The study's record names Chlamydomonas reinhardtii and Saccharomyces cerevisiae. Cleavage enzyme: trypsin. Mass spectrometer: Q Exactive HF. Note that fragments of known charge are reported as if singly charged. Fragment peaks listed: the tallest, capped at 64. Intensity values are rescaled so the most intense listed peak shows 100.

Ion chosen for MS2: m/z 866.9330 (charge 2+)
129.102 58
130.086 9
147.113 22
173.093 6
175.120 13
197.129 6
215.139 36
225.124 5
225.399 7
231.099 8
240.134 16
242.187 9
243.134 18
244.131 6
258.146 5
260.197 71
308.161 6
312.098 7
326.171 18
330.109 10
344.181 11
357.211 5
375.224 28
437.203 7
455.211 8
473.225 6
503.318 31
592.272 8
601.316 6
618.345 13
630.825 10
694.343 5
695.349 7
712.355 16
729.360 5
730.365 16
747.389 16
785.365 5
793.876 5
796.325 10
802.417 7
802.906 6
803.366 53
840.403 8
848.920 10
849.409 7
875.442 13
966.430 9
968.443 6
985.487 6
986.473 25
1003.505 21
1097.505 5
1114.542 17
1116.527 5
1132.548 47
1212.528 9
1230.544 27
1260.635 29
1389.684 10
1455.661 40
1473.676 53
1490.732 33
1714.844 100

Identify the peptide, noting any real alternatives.
ELTEKEQQEDKDLK
Assignment confidence: secure

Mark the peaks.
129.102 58 y1-18
130.086 9 y1-17
147.113 22 y1
173.093 6 unassigned
175.120 13 unassigned
197.129 6 unassigned
215.139 36 a2
225.124 5 b2-18
225.399 7 unassigned
231.099 8 internal TE
240.134 16 internal EK-18
242.187 9 y2-18
243.134 18 b2
244.131 6 internal DK
258.146 5 internal EK
260.197 71 y2
308.161 6 unassigned
312.098 7 unassigned
326.171 18 b3-18
330.109 10 unassigned
344.181 11 b3
357.211 5 y3-18
375.224 28 y3
437.203 7 unassigned
455.211 8 b4-18
473.225 6 b4
503.318 31 y4
592.272 8 unassigned
601.316 6 b5
618.345 13 y5
630.825 10 y10^2+
694.343 5 unassigned
695.349 7 y11^2+
712.355 16 b6-18
729.360 5 unassigned
730.365 16 b6
747.389 16 y6
785.365 5 b13-17^2+
793.876 5 b13^2+
796.325 10 unassigned
802.417 7 y13^2+
802.906 6 unassigned
803.366 53 unassigned
840.403 8 b7-18
848.920 10 unassigned
849.409 7 unassigned
875.442 13 y7
966.430 9 unassigned
968.443 6 unassigned
985.487 6 y8-18
986.473 25 b8
1003.505 21 y8
1097.505 5 b9-18
1114.542 17 y9-18
1116.527 5 unassigned
1132.548 47 y9
1212.528 9 b10-18
1230.544 27 b10
1260.635 29 y10
1389.684 10 y11
1455.661 40 b12-18
1473.676 53 b12
1490.732 33 y12
1714.844 100 unassigned

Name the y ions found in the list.
y1, y2, y3, y4, y5, y6, y7, y8, y9, y10, y11, y12 and y13.

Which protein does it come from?
Serine--tRNA ligase, cytoplasmic (SES1, P07284, Saccharomyces cerevisiae), residues 89 to 102.